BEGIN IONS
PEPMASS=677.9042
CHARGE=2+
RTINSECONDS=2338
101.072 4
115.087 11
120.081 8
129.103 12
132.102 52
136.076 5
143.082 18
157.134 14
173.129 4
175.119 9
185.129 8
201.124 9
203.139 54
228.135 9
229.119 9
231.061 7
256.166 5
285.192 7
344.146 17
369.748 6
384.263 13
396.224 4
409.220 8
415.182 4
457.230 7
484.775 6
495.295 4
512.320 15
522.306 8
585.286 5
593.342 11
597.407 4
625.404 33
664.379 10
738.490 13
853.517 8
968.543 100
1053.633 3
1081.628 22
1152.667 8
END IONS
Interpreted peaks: y1 +L 132.102, y2 +A 203.139, b3 +KGV 285.192, b4 +V 384.263, b5 +Q 512.320, b6 +I 625.404, b7 +L 738.490, b7++ 369.748, b8 +D 853.517, b9 +D 968.543, b9++ 484.775, b10 +L 1081.628, b11 +A 1152.667, y2-H2O 185.129, y3-H2O 256.166, b5-NH3 495.295, a6 597.407, a10 1053.633, internal-AA-CO 115.087, internal-AA 143.082, internal-LD-CO 201.124, internal-VQ 228.135, internal-LD 229.119, internal-DD 231.061, internal-LDD 344.146, internal-DDLA 415.182, internal-ILDD 457.230, immonium Q 101.072
Rank 1: KGVVQILDDLAAL
Est. probability: 99%
Elemental formula: C61H107N15O19 | Calculated mass: 1353.7868 Da | Mass error: +5.2 ppm | Cleavages seen: 10 of 12 | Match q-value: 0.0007 | Source protein: Viral histone-like protein (hupB, A0A0K2GIF8) | Position in protein: 23-35 | Protein's organism: Nitrospira moscoviensis | Neutral mass: 1353.794 Da | Cleavage: one end was not made by the enzyme | Order not fixed by the main ion series: K1-V3

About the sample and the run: Sample from Nitrospira moscoviensis. For digestion, trypsin was used. Instrument for these spectra: Q Exactive.